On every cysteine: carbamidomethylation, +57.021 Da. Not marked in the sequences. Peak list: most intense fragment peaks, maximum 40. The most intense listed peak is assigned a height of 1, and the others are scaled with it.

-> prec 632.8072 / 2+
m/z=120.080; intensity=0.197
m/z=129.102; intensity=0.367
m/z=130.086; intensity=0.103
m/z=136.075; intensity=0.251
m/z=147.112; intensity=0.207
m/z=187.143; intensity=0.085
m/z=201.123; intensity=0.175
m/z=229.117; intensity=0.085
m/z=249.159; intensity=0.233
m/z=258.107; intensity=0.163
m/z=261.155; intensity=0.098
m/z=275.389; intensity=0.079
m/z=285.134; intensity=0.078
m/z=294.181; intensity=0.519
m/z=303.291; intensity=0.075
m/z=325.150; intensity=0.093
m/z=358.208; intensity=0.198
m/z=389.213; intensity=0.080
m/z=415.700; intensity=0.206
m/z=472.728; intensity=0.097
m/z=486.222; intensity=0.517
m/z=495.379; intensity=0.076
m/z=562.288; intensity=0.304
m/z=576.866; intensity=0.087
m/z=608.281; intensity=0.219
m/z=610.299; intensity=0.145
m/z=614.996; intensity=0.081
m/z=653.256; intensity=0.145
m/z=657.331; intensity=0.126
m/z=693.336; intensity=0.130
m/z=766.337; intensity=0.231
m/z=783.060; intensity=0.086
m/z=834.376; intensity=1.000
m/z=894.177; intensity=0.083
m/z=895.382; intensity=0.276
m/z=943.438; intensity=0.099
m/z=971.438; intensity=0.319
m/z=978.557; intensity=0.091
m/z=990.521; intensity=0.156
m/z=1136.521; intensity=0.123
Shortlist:
1. [Delta:H(2)C(2)]-DRYFPEHFK	medium, 80%
Precursor neutral mass: 1263.600 Da
Peak assignments:
- 834.376: b6
- 294.181: y2
- 486.222: b7++
- 129.102: y1-H2O
- 971.438: b7
- 562.288: y8++
- 136.075: Y immonium
- 608.281: b4
- 147.112: y1
- 120.080: F immonium
- 657.331: y5
- 130.086: y1-NH3
- 943.438: a7
- 285.134: int(HF)

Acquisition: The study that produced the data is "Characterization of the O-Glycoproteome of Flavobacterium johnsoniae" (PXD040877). The sample derives from Flavobacterium johnsoniae UW101. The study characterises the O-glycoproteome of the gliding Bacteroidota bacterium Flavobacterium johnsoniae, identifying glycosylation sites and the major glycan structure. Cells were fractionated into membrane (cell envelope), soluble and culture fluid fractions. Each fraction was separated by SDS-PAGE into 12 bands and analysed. Recorded for this sample: strain: UW101; extract: SDS-PAGE gel bands, trypsin digest. The digestion used trypsin. What were the spectra measured on? Orbitrap Fusion Lumos.